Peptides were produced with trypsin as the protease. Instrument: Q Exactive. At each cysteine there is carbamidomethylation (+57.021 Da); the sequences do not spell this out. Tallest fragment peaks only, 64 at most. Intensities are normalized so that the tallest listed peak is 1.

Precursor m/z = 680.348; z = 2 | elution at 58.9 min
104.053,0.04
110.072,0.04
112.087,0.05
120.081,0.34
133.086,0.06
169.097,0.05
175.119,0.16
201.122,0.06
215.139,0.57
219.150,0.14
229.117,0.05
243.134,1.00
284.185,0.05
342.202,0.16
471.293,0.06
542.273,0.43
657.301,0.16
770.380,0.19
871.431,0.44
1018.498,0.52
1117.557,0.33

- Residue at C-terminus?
  Arginine (R).

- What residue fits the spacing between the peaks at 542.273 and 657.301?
  A residue mass of 115.027, that of aspartate (D), matches the observed gap of 115.028.

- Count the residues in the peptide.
  Peptide length = 11 residues.

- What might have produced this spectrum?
  LEVFTLDGYFR [0.99]

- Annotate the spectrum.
  243.13 b2, 215.14 a2, 1018.50 y8, 871.43 y7, 542.27 y4, 120.08 imm. F, 1117.56 y9, 770.38 y6, 175.12 y1, 342.20 b3, 657.30 y5, 201.12 int EV-CO, 112.09 imm. R-NH3, 229.12 int EV